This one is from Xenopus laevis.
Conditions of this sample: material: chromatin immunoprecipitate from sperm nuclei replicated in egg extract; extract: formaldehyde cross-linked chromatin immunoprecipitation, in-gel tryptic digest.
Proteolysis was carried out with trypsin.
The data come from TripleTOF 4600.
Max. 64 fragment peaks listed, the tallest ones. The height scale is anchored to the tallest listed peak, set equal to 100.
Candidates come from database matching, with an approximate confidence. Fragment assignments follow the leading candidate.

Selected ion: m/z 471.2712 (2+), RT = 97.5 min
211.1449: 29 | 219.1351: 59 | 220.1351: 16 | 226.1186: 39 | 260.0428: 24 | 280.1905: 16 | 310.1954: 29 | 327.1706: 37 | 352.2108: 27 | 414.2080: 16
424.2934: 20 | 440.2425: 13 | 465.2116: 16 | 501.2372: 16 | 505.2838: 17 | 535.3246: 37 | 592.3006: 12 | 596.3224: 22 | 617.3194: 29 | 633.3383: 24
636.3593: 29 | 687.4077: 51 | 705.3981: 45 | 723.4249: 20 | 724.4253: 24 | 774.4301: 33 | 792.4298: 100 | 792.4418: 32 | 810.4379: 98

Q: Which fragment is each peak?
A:
mz,ion
219.14,y2 +SI
211.14,b2 +LP
535.32,b5 +VPQ
810.44,b8 +TSS
705.40,b7-H2O
792.43,b8-H2O
226.12,PQ internal

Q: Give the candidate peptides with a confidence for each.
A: LPVPQTSSI (99%)

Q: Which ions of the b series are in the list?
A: b2, b5 and b8.

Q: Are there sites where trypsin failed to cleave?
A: No, none.